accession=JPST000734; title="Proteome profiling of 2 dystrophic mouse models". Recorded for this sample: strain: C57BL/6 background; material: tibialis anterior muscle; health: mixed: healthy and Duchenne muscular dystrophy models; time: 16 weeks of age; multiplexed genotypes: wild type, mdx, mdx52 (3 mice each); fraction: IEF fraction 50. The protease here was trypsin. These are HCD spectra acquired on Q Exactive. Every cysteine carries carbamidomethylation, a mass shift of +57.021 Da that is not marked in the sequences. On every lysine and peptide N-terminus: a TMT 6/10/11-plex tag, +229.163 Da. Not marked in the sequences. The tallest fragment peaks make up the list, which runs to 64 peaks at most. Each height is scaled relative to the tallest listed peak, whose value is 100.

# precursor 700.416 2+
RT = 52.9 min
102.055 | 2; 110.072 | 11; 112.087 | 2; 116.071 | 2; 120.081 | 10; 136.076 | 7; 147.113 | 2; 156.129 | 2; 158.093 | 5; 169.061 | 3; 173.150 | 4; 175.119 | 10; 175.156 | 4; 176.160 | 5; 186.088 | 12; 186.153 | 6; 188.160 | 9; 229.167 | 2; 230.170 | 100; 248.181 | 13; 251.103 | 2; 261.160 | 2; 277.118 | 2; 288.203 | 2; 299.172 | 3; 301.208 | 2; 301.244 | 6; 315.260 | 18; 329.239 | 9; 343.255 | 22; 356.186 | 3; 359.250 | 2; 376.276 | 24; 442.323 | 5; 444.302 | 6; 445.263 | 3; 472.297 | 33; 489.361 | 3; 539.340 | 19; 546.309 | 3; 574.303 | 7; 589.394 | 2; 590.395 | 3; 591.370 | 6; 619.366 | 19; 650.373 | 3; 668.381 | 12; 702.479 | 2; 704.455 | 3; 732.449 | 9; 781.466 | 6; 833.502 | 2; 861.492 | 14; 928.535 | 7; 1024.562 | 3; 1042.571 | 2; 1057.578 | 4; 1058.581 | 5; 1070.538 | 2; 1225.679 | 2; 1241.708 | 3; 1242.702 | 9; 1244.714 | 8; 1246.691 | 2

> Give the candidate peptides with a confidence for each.
LEFIEYK - confident

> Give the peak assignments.
376.276 y1, 539.340 y2, 668.381 y3, 781.466 y4, 928.535 y5, 1057.578 y6, 343.255 b1, 472.297 b2, 619.366 b3, 732.449 b4, 861.492 b5, 1024.562 b6, 359.250 y1-NH3, 650.373 y3-H2O, 315.260 a1, 444.302 a2, 591.370 a3, 704.455 a4, 833.502 a5, 261.160 int FI, 277.118 int EF, 102.055 immonium E, 120.081 immonium F, 136.076 immonium Y, 230.170 whole tag, 1058.581 y6 M+1

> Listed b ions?
b1, b2, b3, b4, b5 and b6.

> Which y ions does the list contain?
y1, y2, y3, y4, y5 and y6.